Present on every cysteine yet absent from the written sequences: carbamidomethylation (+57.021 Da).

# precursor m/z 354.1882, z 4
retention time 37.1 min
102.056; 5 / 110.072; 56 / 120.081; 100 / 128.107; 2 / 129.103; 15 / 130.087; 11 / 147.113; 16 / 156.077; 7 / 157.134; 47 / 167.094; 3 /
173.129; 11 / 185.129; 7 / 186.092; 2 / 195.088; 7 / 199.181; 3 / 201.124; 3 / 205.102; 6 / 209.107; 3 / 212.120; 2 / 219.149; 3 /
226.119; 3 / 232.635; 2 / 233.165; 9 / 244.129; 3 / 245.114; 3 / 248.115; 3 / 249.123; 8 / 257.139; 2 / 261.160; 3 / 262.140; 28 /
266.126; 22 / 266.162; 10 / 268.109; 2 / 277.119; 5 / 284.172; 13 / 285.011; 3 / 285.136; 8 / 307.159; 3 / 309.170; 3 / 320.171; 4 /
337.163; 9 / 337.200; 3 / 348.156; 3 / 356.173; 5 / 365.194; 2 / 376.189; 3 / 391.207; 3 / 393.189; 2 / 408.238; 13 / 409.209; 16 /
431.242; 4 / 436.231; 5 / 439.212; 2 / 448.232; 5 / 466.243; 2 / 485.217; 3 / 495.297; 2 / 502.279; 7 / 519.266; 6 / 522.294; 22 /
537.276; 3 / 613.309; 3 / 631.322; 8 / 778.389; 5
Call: AGHAVTVFEAFHK 99%
Modified residues: none | Theoretical neutral mass: 1412.7201 Da | Share of listed intensity explained: 67% | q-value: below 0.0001 | Protein: Glutamate synthase (NADPH), homotetrameric (HMPREF9195_00911, A0AA87TGR8) | Neutral mass: 1412.724 Da | Residues the ladder does not order: G2-H3
Fragment annotation:
102.056; 5 imm(E) / 110.072; 56 imm(H) / 120.081; 100 imm(F) / 128.107; 2 unassigned / 129.103; 15 y1-18 / 130.087; 11 y1-17 / 147.113; 16 y1 / 156.077; 7 unassigned / 157.134; 47 unassigned / 167.094; 3 internal GH-28 /
173.129; 11 internal VT-28 / 185.129; 7 unassigned / 186.092; 2 unassigned / 195.088; 7 internal GH / 199.181; 3 unassigned / 201.124; 3 internal VT / 205.102; 6 unassigned / 209.107; 3 unassigned / 212.120; 2 unassigned / 219.149; 3 unassigned /
226.119; 3 unassigned / 232.635; 2 unassigned / 233.165; 9 unassigned / 244.129; 3 unassigned / 245.114; 3 unassigned / 248.115; 3 b3-18 / 249.123; 8 internal FE-28 / 257.139; 2 internal FH-28 / 261.160; 3 unassigned / 262.140; 28 unassigned /
266.126; 22 b3 / 266.162; 10 y2-18 / 268.109; 2 unassigned / 277.119; 5 internal FE / 284.172; 13 y2 / 285.011; 3 unassigned / 285.136; 8 internal FH / 307.159; 3 y5-18^2 / 309.170; 3 a4 / 320.171; 4 unassigned /
337.163; 9 b4 / 337.200; 3 unassigned / 348.156; 3 internal FEA / 356.173; 5 internal AFH / 365.194; 2 internal GHAV / 376.189; 3 internal VFE / 391.207; 3 unassigned / 393.189; 2 unassigned / 408.238; 13 a5 / 409.209; 16 unassigned /
431.242; 4 y3 / 436.231; 5 b5 / 439.212; 2 unassigned / 448.232; 5 y12^3 / 466.243; 2 unassigned / 485.217; 3 internal EAFH / 495.297; 2 unassigned / 502.279; 7 y4 / 519.266; 6 b6-18 / 522.294; 22 unassigned /
537.276; 3 b6 / 613.309; 3 y5-18 / 631.322; 8 y5 / 778.389; 5 y6

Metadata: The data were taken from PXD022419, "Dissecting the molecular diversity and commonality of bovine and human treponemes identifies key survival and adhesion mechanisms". Sample conditions: material: cell pellet. Digested with trypsin. The data come from Q Exactive.